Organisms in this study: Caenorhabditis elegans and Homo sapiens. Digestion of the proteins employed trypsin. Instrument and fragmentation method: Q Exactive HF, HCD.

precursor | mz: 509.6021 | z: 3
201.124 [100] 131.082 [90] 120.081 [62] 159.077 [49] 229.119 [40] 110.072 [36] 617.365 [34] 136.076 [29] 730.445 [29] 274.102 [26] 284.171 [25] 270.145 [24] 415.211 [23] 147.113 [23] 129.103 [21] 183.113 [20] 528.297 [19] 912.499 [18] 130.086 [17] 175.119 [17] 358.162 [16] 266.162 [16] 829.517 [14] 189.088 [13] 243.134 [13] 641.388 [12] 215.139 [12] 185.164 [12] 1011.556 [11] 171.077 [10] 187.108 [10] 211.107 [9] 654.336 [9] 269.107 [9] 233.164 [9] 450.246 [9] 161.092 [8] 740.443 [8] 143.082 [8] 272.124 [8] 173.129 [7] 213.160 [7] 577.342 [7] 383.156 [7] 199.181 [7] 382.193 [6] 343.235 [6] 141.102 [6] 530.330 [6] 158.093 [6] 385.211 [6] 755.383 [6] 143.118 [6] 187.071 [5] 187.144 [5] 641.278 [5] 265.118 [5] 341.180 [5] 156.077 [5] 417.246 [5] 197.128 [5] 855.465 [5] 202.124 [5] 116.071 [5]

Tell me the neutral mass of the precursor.
Neutral mass = 3 × (m/z − 1.00728) = 1525.784 Da.

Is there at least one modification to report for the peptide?
No, none.

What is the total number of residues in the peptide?
Length: 14 residues.

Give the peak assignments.
y1	147.113
y2	284.171
y3	415.211
y4	528.297
y5	641.388
y6	740.443
y7	855.465
y8	912.499
y9	1011.556
b2	159.077
b3	274.102
y1-H2O	129.103
y1-NH3	130.086
y2-H2O	266.162
a2	131.082
int. VGD	272.124
int. DIE	358.162
int. IMH	382.193
imm H	110.072

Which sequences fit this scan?
#1 SADIEVGDVIIMHK | near certain

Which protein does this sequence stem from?
Probable phospholipid-transporting ATPase tat-5 (tat-5, G5EBH1, Caenorhabditis elegans), residues 203 to 216.

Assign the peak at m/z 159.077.
m/z 159.077 is labelled b2, which refers to the first 2 residues (SA), charge 1+.

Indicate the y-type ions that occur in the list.
y1, y2, y3, y4, y5, y6, y7, y8 and y9.